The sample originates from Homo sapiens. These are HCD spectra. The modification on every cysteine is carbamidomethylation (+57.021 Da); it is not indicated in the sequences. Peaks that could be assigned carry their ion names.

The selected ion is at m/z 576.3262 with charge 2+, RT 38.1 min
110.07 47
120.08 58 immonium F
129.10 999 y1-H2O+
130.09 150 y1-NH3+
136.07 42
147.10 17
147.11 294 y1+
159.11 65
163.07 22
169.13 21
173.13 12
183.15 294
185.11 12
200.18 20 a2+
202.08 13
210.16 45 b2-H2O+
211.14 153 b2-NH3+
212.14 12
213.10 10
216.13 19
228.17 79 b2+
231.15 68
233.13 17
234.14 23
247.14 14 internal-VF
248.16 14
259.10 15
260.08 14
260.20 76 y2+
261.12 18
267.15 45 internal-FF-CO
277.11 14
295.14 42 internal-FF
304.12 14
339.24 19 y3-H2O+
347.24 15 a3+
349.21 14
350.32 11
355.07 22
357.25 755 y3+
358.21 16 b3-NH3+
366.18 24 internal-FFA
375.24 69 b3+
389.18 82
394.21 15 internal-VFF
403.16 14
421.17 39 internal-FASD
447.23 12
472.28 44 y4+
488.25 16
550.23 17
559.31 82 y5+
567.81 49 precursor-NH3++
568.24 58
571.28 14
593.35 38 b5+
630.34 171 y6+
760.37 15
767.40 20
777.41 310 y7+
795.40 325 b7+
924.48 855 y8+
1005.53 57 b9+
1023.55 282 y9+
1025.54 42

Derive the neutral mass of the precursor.
With 1.00728 as the proton mass, (m/z − 1.00728) × 2 = 1150.638 Da.

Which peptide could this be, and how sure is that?
1) KVFFASDPIK: 0.99

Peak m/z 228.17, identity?
That's b2+ at m/z 228.17, in other words the first 2 residues (KV), charge 1+.

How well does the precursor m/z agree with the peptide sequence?
Calculated m/z 576.3266 implies an error of -0.7 ppm.